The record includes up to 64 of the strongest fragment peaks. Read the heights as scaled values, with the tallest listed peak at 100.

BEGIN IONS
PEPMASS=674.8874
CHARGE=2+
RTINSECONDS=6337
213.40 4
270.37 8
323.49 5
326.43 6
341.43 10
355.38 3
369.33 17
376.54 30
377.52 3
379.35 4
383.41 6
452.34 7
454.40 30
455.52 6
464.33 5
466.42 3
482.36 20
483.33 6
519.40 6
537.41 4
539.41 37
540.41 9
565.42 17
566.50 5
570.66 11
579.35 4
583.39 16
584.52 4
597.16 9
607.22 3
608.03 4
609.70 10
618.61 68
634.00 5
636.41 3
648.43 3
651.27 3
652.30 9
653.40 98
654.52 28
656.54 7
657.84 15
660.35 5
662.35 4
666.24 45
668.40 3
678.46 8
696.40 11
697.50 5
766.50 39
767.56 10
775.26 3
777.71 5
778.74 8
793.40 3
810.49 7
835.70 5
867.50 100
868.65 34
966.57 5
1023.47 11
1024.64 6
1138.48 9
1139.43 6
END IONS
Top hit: LPDGVTINYK[TMT6plex] (prob. 99%)
Mods: a TMT 6/10/11-plex tag on K10 | Monoisotopic mass: 1347.7601 Da | Matched intensity: 74% | Backbone bonds with an ion: 9 of 9 | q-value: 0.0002 | Species: Mus musculus
What each peak is: 376.54 (y1), 377.52 (y1 isotope), 383.41 (b4), 464.33 (b5-H2O), 482.36 (b5), 483.33 (b5 isotope), 539.41 (y2), 540.41 (y2 isotope), 565.42 (b6-H2O), 566.50 (b6-H2O isotope), 583.39 (b6), 584.52 (b6 isotope), 618.61 (y9++), 636.41 (y3-NH3), 653.40 (y3), 654.52 (y3 isotope), 666.24 (p-H2O++), 668.40 (a7), 678.46 (b7-H2O), 696.40 (b7), 697.50 (b7 isotope), 766.50 (y4), 767.56 (y4 isotope), 793.40 (b8-NH3), 810.49 (b8), 867.50 (y5), 868.65 (y5 isotope), 966.57 (y6), 1023.47 (y7), 1024.64 (y7 isotope), 1138.48 (y8), 1139.43 (y8 isotope)

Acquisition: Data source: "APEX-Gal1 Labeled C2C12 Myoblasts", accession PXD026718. Taxonomy: Mus musculus. Recorded for this sample: strain: C2C12; material: myoblast cells; treatment: APEX-galectin-1 proximity labeling; extract: streptavidin enrichment of biotinylated proteins. Digestion: trypsin. Instrument and fragmentation method: Orbitrap Fusion, CID. Fragment masses are of low resolution, good to about 0.5 m/z.